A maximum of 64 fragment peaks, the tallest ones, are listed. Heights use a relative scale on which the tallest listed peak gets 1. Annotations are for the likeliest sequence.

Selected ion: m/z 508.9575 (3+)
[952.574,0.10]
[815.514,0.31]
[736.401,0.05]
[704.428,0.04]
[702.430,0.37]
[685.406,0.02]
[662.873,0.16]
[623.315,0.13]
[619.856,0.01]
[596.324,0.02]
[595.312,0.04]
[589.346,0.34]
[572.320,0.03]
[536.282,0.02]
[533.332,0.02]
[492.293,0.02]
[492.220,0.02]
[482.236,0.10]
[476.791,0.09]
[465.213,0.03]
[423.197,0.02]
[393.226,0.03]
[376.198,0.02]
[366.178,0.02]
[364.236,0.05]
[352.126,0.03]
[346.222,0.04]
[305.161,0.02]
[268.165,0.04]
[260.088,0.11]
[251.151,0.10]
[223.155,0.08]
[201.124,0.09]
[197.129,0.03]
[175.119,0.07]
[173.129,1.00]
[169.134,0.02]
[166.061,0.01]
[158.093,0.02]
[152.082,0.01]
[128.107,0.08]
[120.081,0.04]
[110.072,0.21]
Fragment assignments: 175.119: y1 +R | 393.226: y3 +AF | 492.293: y4 +V | 589.346: y5 +P | 702.430: y6 +L | 815.514: y7 +I | 952.574: y8 +H | 476.791: y8^2 | 533.332: y9^2 +L | 662.873: y12^2 +SGD | 201.124: b2 +SI | 158.093: y1-NH3 | 305.161: y2-NH3 | 376.198: y3-NH3 | 572.320: y5-NH3 | 685.406: y6-NH3 | 173.129: a2 | 169.134: int PV-CO | 197.129: int PV | 223.155: int LH-CO | 251.151: int LH | 260.088: int SGD | 268.165: int PVA | 364.236: int LHI | 366.178: int DLH | 423.197: int GDLH | 110.072: imm. H | 120.081: imm. F
Top hit: SISGDLHILPVAFR
Match probability: 99%
Formula: C70H113N19O19 | Theoretical neutral mass: 1523.8460 Da | Error: +3.1 ppm | Share of listed intensity explained: 85% | Organism: Homo sapiens | Observed mass: 1523.851 Da | Order not fixed by the main ion series: S1-I2, S3-D5, A12-F13

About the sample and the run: The sample under study is from Homo sapiens. Conditions of this sample: material: cells; genotype: EGFR S1039A; extract: EGFR immunoprecipitate; method: AP-MS, Q Exactive. MS2 fragmentation method: HCD.